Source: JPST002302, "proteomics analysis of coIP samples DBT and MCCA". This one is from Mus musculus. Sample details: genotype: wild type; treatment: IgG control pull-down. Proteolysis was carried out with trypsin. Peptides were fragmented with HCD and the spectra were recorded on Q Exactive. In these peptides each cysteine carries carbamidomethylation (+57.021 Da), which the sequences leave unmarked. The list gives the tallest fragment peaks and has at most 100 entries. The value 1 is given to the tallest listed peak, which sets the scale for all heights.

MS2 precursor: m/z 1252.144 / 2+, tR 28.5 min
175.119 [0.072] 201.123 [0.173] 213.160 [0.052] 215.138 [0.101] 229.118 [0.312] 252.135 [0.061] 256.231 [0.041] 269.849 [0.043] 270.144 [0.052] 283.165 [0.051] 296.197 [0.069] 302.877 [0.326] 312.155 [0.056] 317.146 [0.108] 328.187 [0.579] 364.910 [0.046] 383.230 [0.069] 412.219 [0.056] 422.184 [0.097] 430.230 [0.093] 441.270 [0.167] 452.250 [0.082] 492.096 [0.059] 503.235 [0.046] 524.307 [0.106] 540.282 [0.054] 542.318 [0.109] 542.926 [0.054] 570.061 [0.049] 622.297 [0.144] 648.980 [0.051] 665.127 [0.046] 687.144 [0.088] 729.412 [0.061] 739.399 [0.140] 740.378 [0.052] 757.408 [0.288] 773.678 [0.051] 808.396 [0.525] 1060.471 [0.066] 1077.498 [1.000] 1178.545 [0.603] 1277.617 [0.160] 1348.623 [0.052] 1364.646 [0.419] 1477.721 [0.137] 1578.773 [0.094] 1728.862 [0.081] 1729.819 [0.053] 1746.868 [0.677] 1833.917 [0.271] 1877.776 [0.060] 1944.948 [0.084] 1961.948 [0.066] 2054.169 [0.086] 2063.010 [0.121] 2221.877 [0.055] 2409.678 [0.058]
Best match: DIVLTQSPATLSVTPGDSVSLSCR
Conf.: 99%
Other candidates: -
PTMs: only the fixed ones | Explained intensity: 78% | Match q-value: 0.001 | Observed mass: 2502.273 Da | Cleavage: one end was not made by the enzyme | Residues whose order the peaks leave open: D1-I2, Q6-S7, P8-A9, P15-D17, S18-V19, S20-L21, S22-C23
Peaks accounted for:
  175.119 y1
  422.184 y3
  622.297 y5
  808.396 y7
  1077.498 y10
  1178.545 y11
  1277.617 y12
  1364.646 y13
  1477.721 y14
  1578.773 y15
  1746.868 y17
  1961.948 y19
  2063.010 y20
  229.118 b2
  328.187 b3
  441.270 b4
  542.318 b5
  757.408 b7
  1060.471 y10-NH3
  1728.862 y17-H2O
  1944.948 y19-NH3
  524.307 b5-H2O
  739.399 b7-H2O
  740.378 b7-NH3
  201.123 a2
  729.412 a7
  213.160 internal IV
  215.138 internal LT
  252.135 internal PAT-H2O
  270.144 internal PAT
  317.146 internal TQS
  383.230 internal PATL
  430.230 internal LTQS